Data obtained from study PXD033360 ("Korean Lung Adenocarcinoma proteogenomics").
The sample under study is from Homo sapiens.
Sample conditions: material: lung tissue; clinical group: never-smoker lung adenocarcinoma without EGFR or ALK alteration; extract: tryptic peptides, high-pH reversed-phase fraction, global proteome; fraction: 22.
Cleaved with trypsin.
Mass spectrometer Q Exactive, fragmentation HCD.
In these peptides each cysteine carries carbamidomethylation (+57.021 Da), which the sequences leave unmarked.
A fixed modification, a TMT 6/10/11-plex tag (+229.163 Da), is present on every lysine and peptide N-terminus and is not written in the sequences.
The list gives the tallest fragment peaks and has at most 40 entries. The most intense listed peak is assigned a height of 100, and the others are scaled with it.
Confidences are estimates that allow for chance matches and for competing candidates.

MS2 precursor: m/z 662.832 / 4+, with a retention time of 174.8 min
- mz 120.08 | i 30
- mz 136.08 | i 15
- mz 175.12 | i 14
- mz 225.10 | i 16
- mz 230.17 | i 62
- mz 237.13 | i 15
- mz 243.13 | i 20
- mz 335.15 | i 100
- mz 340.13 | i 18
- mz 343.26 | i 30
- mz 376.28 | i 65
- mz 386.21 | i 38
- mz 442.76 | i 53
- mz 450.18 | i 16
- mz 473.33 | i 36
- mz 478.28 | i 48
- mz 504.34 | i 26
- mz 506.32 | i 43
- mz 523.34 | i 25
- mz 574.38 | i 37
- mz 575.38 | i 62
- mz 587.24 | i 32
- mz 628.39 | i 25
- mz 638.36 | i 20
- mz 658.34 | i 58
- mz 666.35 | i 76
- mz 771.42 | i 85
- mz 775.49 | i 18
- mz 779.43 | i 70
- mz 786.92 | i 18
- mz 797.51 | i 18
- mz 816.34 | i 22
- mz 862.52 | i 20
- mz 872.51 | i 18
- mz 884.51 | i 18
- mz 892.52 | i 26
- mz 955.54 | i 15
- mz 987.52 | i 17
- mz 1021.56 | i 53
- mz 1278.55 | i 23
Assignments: 120.08 = imm F, 136.08 = imm Y, 175.12 = y1, 225.10 = HS internal, 230.17 = intact tag, 237.13 = VH internal, 243.13 = IE internal, 335.15 = y2, 340.13 = HSD internal, 343.26 = b1, 450.18 = y3, 506.32 = b2, 587.24 = y4, 638.36 = a3, 658.34 = prec-H2O++++, 666.35 = b3, 779.43 = b4, 786.92 = b11++, 816.34 = y6, 892.52 = b5, 1021.56 = b6, 1278.55 = y10
Sequence: LYCLIEIVHSDLFTQHDCR (99%)
Chemical formula: C114[13C]4H183N30[15N]O34S2; Bond coverage: 13 of 18; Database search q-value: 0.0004; Taxon: Homo sapiens; Neutral mass: 2647.299 Da